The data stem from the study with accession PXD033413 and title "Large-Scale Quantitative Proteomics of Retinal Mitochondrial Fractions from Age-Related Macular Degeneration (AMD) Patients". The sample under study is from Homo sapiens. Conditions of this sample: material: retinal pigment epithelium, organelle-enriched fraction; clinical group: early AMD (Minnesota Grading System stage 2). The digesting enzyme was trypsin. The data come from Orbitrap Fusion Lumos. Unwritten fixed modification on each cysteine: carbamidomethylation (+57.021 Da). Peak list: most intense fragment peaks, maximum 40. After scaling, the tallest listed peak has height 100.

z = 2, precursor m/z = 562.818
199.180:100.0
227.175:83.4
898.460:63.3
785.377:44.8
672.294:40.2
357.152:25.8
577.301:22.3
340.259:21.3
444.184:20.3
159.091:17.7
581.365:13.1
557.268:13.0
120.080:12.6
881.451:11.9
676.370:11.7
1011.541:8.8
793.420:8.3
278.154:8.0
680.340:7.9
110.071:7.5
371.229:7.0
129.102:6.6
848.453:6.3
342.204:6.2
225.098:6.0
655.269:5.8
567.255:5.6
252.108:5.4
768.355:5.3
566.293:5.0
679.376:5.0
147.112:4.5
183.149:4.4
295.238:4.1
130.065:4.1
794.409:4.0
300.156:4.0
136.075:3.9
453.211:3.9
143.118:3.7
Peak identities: y3+ 357.152 | y4+ 444.184 | y5+ 557.268 | y6+ 672.294 | y7+ 785.377 | y8+ 898.460 | y9+ 1011.541 | b2+ 227.175 | b3+ 340.259 | y6-NH3+ 655.269 | y7-NH3+ 768.355 | a2+ 199.180 | internal-SH 225.098 | internal-HN 252.108 | internal-LLD 342.204 | internal-DLSH 453.211 | H immonium 110.071
Rank 1: LLLLDLSHNS
How sure: 99%
Competing matches: none
Modifications: none
Formula: C50H85N13O16
Explained intensity: 72%
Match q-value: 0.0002
Protein's organism: Homo sapiens
Cleavage: one end was not made by the enzyme
Order not fixed by the main ion series: H8-S10